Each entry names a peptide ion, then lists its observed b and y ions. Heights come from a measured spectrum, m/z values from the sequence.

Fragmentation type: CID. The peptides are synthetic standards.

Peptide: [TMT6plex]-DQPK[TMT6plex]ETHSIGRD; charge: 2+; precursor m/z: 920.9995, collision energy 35
345.197:0.213 (b1)
347.167:0.033 (y3)
460.251:0.033 (y4)
473.256:0.115 (b2)
547.283:0.066 (y5)
570.308:0.016 (b3)
579.332:0.016 (b6²⁺)
636.349:0.049 (y9²⁺)
647.861:0.049 (b7²⁺)
684.342:0.213 (y6)
691.377:0.279 (b8²⁺)
747.919:0.066 (b9²⁺)
748.905:1.000 (y11²⁺)
776.430:0.066 (b10²⁺)
785.390:0.410 (y7)
854.481:0.508 (b11²⁺)
914.433:0.016 (y8)
927.566:0.033 (b4)
1056.609:0.213 (b5)
1157.657:0.049 (b6)
1294.716:0.049 (b7)
1368.743:0.213 (y10)
1381.748:0.049 (b8)
1494.832:0.033 (b9)
1496.802:0.115 (y11)
1551.853:0.033 (b10)

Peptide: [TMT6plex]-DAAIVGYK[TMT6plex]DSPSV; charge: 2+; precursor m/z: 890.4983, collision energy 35
345.197:0.140 (b1)
389.203:0.010 (y4)
416.234:0.100 (b2)
487.271:0.230 (b3)
600.355:0.280 (b4)
638.887:0.080 (b8²⁺)
647.366:0.050 (y10²⁺)
682.885:0.010 (y11²⁺)
696.400:1.000 (b9²⁺)
699.424:0.210 (b5)
718.403:0.020 (y12²⁺)
739.916:0.290 (b10²⁺)
756.445:0.230 (b6)
788.443:0.280 (b11²⁺)
831.959:0.140 (b12²⁺)
861.488:0.090 (y6)
919.509:0.040 (b7)
1024.551:0.060 (y7)
1081.573:0.320 (y8)
1180.641:0.220 (y9)
1293.725:0.080 (y10)
1364.762:0.050 (y11)
1391.793:0.030 (b9)
1435.799:0.090 (y12)
1478.826:0.020 (b10)

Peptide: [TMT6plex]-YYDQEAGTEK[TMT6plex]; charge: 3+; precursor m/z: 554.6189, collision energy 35
303.687:0.031 (y3²⁺)
332.197:0.016 (y4²⁺)
367.716:0.094 (y5²⁺)
376.276:0.640 (y1)
432.237:0.109 (y6²⁺)
505.318:0.781 (y2)
556.297:0.047 (b2)
606.366:0.422 (y3)
635.312:0.281 (y9²⁺)
663.387:1.000 (y4)
671.324:0.141 (b3)
734.425:0.500 (y5)
799.382:0.094 (b4)
863.467:0.078 (y6)
928.425:0.141 (b5)
999.462:0.047 (b6)

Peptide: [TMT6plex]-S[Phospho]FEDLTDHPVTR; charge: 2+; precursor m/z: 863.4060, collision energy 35
397.169:0.020 (b1)
472.288:0.070 (y4)
544.237:0.020 (b2)
609.347:0.420 (y5)
673.280:0.040 (b3)
676.292:0.010 (b9²⁺)
725.826:0.020 (b10²⁺)
776.350:0.030 (b11²⁺)
788.307:0.110 (b4)
825.421:1.000 (y7)
901.391:0.030 (b5)
938.505:0.070 (y8)
1002.438:0.020 (b6)
1053.532:0.050 (y9)
1117.465:0.150 (b7)
1254.524:0.050 (b8)
1329.643:0.020 (y11)
1351.577:0.050 (b9)
1551.693:0.020 (b11)

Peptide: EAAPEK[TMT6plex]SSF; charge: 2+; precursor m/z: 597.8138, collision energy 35
201.087:0.010 (b2)
253.118:0.030 (y2)
272.124:0.020 (b3)
340.150:0.020 (y3)
428.242:0.020 (b6²⁺)
462.255:1.000 (y6²⁺)
471.758:0.040 (b7²⁺)
498.219:0.300 (b5)
515.274:0.130 (b8²⁺)
533.293:0.010 (y8²⁺)
697.408:0.040 (y4)
826.451:0.010 (y5)
855.477:0.020 (b6)
923.504:0.140 (y6)
942.509:0.010 (b7)
994.541:0.010 (y7)

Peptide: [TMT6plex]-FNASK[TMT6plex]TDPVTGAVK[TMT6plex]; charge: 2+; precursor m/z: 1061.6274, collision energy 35
376.276:0.130 (y1)
377.239:0.030 (b1)
475.344:0.050 (y2)
491.282:0.020 (b2)
546.381:0.030 (y3)
562.319:0.020 (b3)
603.403:0.060 (y4)
611.845:0.110 (b7²⁺)
704.450:0.080 (y5)
709.906:0.020 (b9²⁺)
737.456:0.020 (y10²⁺)
780.972:0.010 (y11²⁺)
788.940:0.020 (b11²⁺)
803.519:0.020 (y6)
824.459:0.100 (b12²⁺)
873.993:0.150 (b13²⁺)
900.572:1.000 (y7)
1006.609:0.070 (b5)
1015.599:0.070 (y8)
1107.656:0.050 (b6)
1116.646:0.040 (y9)
1222.683:1.000 (b7)
1418.804:0.050 (b9)
1473.904:0.020 (y10)
1519.852:0.020 (b10)
1560.936:0.020 (y11)
1576.874:0.010 (b11)
1631.973:0.020 (y12)
1647.911:0.040 (b12)
1746.016:0.010 (y13)
1746.979:0.100 (b13)

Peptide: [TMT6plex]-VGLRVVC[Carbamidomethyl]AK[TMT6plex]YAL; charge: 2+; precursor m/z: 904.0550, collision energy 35
329.239:0.040 (b1)
386.260:0.020 (b2)
499.344:0.030 (b3)
655.445:0.060 (b4)
711.429:0.010 (y10²⁺)
721.458:0.340 (b9²⁺)
723.460:0.090 (y4)
739.939:0.040 (y11²⁺)
754.514:0.020 (b5)
794.497:0.200 (y5)
802.989:1.000 (b10²⁺)
838.508:0.430 (b11²⁺)
853.582:0.060 (b6)
954.528:0.090 (y6)
1013.613:0.010 (b7)
1053.596:0.070 (y7)
1084.650:0.050 (b8)
1152.665:0.090 (y8)
1308.766:0.010 (y9)
1421.850:0.010 (y10)
1478.871:0.050 (y11)

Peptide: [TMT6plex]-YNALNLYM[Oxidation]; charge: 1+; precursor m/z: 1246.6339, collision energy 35
393.234:0.020 (b1)
507.276:0.100 (b2)
578.314:0.150 (b3)
691.398:0.260 (b4)
805.441:0.520 (b5)
854.408:0.020 (y7)
918.525:0.880 (b6)
1081.588:1.000 (b7)

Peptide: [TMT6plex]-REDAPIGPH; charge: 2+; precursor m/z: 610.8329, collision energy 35
253.130:0.060 (y2)
310.151:0.110 (y3)
351.193:0.030 (b4²⁺)
386.271:0.070 (b1)
399.719:0.050 (b5²⁺)
423.235:0.040 (y4)
456.261:0.070 (b6²⁺)
484.772:0.170 (b7²⁺)
515.314:0.340 (b2)
520.288:0.200 (y5)
533.298:1.000 (b8²⁺)
591.325:0.700 (y6)
630.341:0.770 (b3)
701.378:0.160 (b4)
706.352:0.040 (y7)
798.431:0.030 (b5)
911.515:0.230 (b6)
968.536:0.110 (b7)
1065.589:0.030 (b8)